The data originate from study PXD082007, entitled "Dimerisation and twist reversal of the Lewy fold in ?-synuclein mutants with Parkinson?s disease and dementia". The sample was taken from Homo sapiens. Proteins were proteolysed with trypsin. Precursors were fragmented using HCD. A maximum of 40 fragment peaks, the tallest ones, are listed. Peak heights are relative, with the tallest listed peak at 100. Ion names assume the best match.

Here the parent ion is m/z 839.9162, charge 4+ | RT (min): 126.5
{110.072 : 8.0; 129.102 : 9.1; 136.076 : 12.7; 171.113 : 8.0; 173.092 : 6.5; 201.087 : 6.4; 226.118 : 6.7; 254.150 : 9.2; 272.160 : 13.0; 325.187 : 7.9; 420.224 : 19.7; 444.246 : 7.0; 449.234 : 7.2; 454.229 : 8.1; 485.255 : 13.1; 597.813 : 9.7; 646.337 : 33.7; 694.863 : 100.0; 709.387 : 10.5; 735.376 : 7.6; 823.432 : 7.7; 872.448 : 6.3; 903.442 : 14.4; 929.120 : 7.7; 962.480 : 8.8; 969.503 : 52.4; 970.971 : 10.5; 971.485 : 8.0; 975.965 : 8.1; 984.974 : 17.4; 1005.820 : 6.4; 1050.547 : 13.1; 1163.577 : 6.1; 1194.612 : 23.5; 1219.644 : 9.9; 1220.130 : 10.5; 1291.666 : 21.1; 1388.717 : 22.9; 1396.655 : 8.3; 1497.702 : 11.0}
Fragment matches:
y4	449.23
y6	709.39
y7	872.45
y8	969.50
y8²⁺	485.26
y10	1194.61
y10²⁺	597.81
y11	1291.67
y11²⁺	646.34
y12	1388.72
y12²⁺	694.86
y21²⁺	1219.64
y26³⁺	962.48
b2	171.11
b3	272.16
b18²⁺	903.44
b19²⁺	984.97
y1-H2O	129.10
b3-H2O	254.15
b4-H2O	325.19
b5-H2O	454.23
b19-H2O²⁺	975.97
internal TA	173.09
internal AE	201.09
internal PQ	226.12
internal PPPQ	420.22
imm(H)	110.07
imm(Y)	136.08
Leading candidate: LGTAETGSSDPLGTRPQHYPPPQPYFITNSK (strong, 90%)
Mods: none | Chemical formula: C150H226N40O48 | Calculated mass: 3355.6473 Da | Share of listed intensity explained: 82% | Bond coverage: 12 of 30 | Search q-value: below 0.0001 | Organism: Homo sapiens | Observed mass: 3355.636 Da | Order taken from the database: L1-G2, A4-E5, T6-D10, P11-H18, P22-Q23, F26-I27, T28-K31